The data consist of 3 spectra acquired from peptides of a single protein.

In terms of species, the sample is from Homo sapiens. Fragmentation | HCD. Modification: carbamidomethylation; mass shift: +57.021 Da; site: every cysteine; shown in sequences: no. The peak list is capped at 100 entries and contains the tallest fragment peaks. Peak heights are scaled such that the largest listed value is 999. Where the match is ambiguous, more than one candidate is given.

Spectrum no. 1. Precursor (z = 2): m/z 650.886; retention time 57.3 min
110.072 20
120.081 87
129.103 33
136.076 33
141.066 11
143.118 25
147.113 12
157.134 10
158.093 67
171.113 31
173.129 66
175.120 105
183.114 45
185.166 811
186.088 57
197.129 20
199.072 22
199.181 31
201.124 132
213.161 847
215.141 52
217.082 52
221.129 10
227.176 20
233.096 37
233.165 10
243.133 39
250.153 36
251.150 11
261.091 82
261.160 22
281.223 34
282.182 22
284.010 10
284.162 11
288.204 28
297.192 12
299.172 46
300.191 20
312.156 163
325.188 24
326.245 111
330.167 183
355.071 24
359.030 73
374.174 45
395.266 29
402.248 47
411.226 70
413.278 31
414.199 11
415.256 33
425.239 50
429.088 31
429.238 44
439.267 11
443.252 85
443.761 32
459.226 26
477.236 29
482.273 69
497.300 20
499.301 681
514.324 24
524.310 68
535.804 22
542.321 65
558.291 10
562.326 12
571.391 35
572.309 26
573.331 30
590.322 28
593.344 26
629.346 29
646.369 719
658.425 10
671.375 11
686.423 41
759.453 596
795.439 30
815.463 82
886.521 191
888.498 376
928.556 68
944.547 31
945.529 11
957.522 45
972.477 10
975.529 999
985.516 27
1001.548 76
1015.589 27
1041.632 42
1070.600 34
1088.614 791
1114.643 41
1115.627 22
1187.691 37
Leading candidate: LVLSEIFPGGIR - 99%
Explained peaks:
120.081  immonium F
143.118  internal GI-CO
158.093  y1-NH3
171.113  internal GI
173.129  internal LS-CO
175.120  y1
183.114  internal LS-H2O
185.166  a2
199.072  internal SE-H2O
201.124  internal LS
213.161  b2
215.141  internal EI-CO
217.082  internal SE
233.165  internal IF-CO
243.133  internal EI
261.160  internal IF
282.182  internal VLS-H2O
288.204  y2
300.191  internal VLS
312.156  internal LSE-H2O
325.188  internal PGGI
326.245  b3
330.167  internal LSE
395.266  b4-H2O
402.248  y4
413.278  b4
429.238  internal VLSE
443.252  internal LSEI
477.236  internal SEIF
482.273  y5-NH3
499.301  y5
514.324  a5
524.310  b5-H2O
535.804  y10-H2O 2+
542.321  b5
629.346  y6-NH3
646.369  y6
759.453  y7
888.498  y8
957.522  y9-H2O
975.529  y9
1070.600  y10-H2O
1088.614  y10
1187.691  y11

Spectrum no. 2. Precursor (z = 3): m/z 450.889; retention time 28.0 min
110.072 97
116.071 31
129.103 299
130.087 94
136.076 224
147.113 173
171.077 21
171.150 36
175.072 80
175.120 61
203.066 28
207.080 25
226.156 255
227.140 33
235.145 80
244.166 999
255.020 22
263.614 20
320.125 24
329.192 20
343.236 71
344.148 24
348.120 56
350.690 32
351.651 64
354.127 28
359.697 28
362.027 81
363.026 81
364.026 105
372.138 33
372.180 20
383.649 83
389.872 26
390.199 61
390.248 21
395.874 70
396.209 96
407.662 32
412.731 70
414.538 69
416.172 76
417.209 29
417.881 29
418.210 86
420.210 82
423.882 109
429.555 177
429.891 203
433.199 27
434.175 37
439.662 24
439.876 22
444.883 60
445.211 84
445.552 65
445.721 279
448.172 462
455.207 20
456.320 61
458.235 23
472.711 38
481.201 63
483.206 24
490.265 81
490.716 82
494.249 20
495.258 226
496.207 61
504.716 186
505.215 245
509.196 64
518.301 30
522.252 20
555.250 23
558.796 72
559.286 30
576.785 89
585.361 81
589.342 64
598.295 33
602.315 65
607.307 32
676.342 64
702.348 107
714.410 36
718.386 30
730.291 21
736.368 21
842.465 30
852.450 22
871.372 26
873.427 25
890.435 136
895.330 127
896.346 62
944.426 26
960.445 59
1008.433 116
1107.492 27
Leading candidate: M(+15.99)SHHQEELVPK - 99%
Explained peaks:
110.072  immonium H
129.103  y1-H2O
130.087  y1-NH3
147.113  y1
171.077  b2-CH4SO
207.080  a2
226.156  y2-H2O
227.140  y2-NH3
244.166  y2
343.236  y3
354.127  b3-H2O
372.138  b3
372.180  internal EEL
383.649  b6 2+
412.731  y7-H2O 2+
429.555  precursor-CH4SO 3+
429.891  precursor-CH4SO 3+ 13C
439.662  b7-NH3 2+
444.883  precursor-H2O 3+
445.211  precursor-NH3 3+
448.172  b7 2+
456.320  y4
481.201  a4
490.265  y8 2+
496.207  b8-NH3 2+
504.716  b8 2+
509.196  b4
558.796  y9 2+
585.361  y5
602.315  y10 2+
714.410  y6
842.465  y7
895.330  b7
944.426  b8-CH4SO
1008.433  b8
1107.492  b9

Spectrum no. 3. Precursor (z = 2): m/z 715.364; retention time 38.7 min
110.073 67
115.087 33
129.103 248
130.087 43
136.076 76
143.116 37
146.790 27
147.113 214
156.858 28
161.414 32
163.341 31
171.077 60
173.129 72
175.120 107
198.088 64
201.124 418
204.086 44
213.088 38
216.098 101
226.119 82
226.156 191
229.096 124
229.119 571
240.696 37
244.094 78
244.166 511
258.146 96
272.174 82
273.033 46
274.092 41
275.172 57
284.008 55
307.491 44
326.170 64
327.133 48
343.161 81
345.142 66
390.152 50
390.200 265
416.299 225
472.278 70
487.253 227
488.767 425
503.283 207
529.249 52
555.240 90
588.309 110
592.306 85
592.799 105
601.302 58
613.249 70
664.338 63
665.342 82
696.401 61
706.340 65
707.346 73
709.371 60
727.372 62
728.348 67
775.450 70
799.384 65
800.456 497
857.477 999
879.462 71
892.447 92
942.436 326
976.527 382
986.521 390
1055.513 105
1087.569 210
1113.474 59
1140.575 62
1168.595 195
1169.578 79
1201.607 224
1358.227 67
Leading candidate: VENTEGPSLLN(+0.98)QK - 90%; VENTEGPSLLNQ(+0.98)K - 10%
Explained peaks (top candidate):
129.103  y1-H2O
130.087  y1-NH3
147.113  y1
198.088  internal NT-H2O
201.124  a2
216.098  internal NT
229.119  b2
244.094  internal EN
258.146  y2-NH3
275.172  y2
327.133  internal ENT-H2O
343.161  b3
345.142  internal ENT
390.200  y3
503.283  y4
555.240  b5-H2O
592.306  y11-H2O 2+
592.799  y11-NH3 2+
601.302  y11 2+
613.249  b6-NH3
800.456  y7
857.477  y8
986.521  y9
1087.569  y10
1201.607  y11

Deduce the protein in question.
Solute carrier family 2, facilitated glucose transporter member 12 (SLC2A12, Q8TD20).

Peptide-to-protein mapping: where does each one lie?
VENTEGPSLLNQK (4-16), LVLSEIFPGGIR (485-496), MSHHQEELVPK (577-587).

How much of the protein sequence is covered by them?
Residues covered: 36; residues in the protein: 617; coverage: 6%.